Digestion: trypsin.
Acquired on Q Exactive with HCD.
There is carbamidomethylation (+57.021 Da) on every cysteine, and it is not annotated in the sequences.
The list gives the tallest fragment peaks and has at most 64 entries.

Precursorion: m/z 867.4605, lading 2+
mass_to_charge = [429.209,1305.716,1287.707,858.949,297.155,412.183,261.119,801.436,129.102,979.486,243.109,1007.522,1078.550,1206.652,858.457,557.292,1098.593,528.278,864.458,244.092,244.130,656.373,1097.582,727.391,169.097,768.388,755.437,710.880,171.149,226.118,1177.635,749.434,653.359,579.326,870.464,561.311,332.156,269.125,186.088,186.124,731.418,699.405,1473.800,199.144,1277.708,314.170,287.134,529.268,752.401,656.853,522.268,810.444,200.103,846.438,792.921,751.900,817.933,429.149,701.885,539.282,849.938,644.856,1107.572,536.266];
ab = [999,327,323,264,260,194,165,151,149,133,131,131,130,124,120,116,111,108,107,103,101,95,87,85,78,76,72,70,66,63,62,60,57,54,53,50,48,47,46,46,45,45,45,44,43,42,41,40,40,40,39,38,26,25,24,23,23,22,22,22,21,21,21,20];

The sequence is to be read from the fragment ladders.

For precursor m/z 867.4605 and charge 2+: neutral mass 1732.906 Da.

y ladder, starting at 19.018 for water plus a proton, read from the C-terminus:
y2 261.119: +242.101 = a gap that could be N + Q
y3 332.156: +71.037 = A
y4 429.209: +97.053 = P
y5 528.278: +99.069 = V
y6 656.373: +128.095 = K
y7 755.437: +99.064 = V
y8 870.464: +115.027 = D
y9 1007.522: +137.058 = H
y11 1177.635: +170.113 = a gap that could be A + V, or G + L/I
Last y ion to whole peptide (MH+): 556.28 = unidentified residues

b fragments, read from the N-terminus, starting with one proton (1.007):
b2 199.144: +198.137 = a gap consistent with V + V
b3 314.170: +115.026 = D
b5 557.292: +243.122 = a gap that could be D + K, or R + S
b7 727.391: +170.099 = a gap that could be A + V, or G + L/I
b8 864.458: +137.067 = H
b9 979.486: +115.028 = D
b10 1078.550: +99.064 = V
b11 1206.652: +128.102 = K
b12 1305.716: +99.064 = V
b14 1473.800: +168.084 = a gap that could be A + P
Delta mass, final b ion to full peptide (MH+ minus water): 242.10 = a gap that could be N + Q

What the steps support is (198.137 Da)D(243.122 Da)(170.099 Da)HDVKVPA(242.101 Da); they leave the rest open.

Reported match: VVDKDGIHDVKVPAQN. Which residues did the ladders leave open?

198.137 = VV (calculated 198.137)
243.122 = KD (calculated 243.122)
170.099 = GI (calculated 170.106)
242.101 = QN (calculated 242.102)
Calculated mass 1732.911 Da; observed 1732.906 Da.

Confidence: 0.99
Labelled peaks:
y2+ 261.119
y3+ 332.156
y4+ 429.209
y5+ 528.278
y6+ 656.373
y7+ 755.437
y8+ 870.464
y9+ 1007.522
y11+ 1177.635
y13++ 710.880
y14++ 768.388
y15++ 817.933
b2+ 199.144
b3+ 314.170
b5+ 557.292
b7+ 727.391
b8+ 864.458
b9+ 979.486
b10+ 1078.550
b11+ 1206.652
b12+ 1305.716
b12++ 653.359
b13++ 701.885
b14+ 1473.800
b15++ 801.436
y2-H2O+ 243.109
y2-NH3+ 244.092
y4-NH3+ 412.183
b5-H2O+ 539.282
b8-H2O+ 846.438
b12-H2O+ 1287.707
b12-NH3++ 644.856
b15-NH3++ 792.921
a2+ 171.149
a7+ 699.405
prec-H2O++ 858.457
prec-NH3++ 858.949
int PA 169.097
int AQ 200.103
int DK 244.130
int PAQ 297.155